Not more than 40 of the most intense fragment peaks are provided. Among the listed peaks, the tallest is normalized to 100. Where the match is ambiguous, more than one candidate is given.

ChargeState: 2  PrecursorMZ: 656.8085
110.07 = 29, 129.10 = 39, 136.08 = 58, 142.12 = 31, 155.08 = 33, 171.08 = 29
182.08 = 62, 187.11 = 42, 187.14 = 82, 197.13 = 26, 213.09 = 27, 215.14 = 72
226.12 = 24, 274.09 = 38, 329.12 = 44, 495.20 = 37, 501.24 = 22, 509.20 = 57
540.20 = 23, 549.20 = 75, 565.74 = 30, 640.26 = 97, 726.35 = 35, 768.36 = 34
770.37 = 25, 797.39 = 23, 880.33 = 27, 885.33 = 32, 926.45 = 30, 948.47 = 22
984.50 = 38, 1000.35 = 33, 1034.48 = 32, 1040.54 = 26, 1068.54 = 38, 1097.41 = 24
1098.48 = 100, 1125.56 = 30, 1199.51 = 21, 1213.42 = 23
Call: LTSDQKPDVM[Oxidation]Y (almost certain, 99%)
Modifications: oxidation on M10 | Calculated mass: 1311.6017 Da | Cleavages seen: 5 of 10 | Observed mass: 1311.602 Da | Order not fixed by the main ion series: L1-T2, S3-Q5, P7-V9
Fragment matches: {"immonium Y": 136.08, "y1": 182.08, "a2": 187.14, "b2-18": 197.13, "internal-PD": 213.09, "b2": 215.14, "y2": 329.12, "y5": 640.26, "y6": 768.36, "b9": 984.50, "y9-64": 1034.48, "y9": 1098.48}

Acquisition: The material is from Homo sapiens. Sample conditions: extract: HLA-I bound peptides (immunoprecipitation). These peptides were analyzed without prior protease digestion. Tandem mass spectra were obtained on Orbitrap Fusion Lumos by means of HCD fragmentation.